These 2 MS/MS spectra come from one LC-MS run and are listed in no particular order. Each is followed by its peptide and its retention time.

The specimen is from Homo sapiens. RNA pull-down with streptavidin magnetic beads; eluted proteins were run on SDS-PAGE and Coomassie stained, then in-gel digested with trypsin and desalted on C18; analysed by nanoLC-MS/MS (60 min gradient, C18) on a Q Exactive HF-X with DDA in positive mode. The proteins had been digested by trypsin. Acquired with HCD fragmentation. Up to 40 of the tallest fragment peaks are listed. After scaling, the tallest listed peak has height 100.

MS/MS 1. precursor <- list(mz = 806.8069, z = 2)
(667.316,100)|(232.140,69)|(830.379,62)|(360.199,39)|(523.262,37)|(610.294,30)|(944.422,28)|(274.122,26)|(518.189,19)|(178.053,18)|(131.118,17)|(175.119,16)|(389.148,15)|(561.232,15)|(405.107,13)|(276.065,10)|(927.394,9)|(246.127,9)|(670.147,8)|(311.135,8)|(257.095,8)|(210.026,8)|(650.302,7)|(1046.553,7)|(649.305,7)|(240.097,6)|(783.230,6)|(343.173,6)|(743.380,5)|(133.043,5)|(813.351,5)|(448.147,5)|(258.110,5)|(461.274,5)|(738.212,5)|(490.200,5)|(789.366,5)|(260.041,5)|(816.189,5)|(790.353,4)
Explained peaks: 175.119 y1, 232.140 y2, 360.199 y3, 523.262 y4, 610.294 y5, 667.316 y6, 830.379 y7, 944.422 y8, 274.122 b2, 389.148 b3, 518.189 b4, 783.230 b6, 343.173 y3-NH3, 649.305 y6-H2O, 813.351 y7-NH3, 927.394 y8-NH3, 246.127 a2, 490.200 a4, 276.065 C(cam)D internal, 405.107 C(cam)DE internal, 133.043 Imm-C(cam)
Best candidate: IC(cam)DEC(triox)NYGSYQGR
Confidence in the match: 90%
Runners-up: -
tR = 25.1 min

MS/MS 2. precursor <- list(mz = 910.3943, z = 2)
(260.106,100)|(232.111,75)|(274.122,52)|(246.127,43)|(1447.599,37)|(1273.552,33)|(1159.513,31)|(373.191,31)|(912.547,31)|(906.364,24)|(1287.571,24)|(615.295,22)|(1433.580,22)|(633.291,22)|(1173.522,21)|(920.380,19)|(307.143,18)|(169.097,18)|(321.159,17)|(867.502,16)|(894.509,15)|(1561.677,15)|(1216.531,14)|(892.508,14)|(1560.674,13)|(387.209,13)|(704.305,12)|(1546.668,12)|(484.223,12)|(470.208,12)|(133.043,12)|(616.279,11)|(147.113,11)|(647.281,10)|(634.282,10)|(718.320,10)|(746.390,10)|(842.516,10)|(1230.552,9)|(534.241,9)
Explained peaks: 147.113 y1, 307.143 y2, 470.208 y3, 704.305 y5, 906.364 y7, 1159.513 y10, 1216.531 y11, 1273.552 y12, 1447.599 y13, 1560.674 y14, 260.106 b2, 373.191 b3, 133.043 a1, 232.111 a2, 387.209 VIC(pam) internal, 1561.677 y14 M+1
Best candidate: C(cam)VIC(pam)GGPGVSDAYYC(cam)K
Confidence in the match: 90%
Runners-up: -
tR = 46.5 min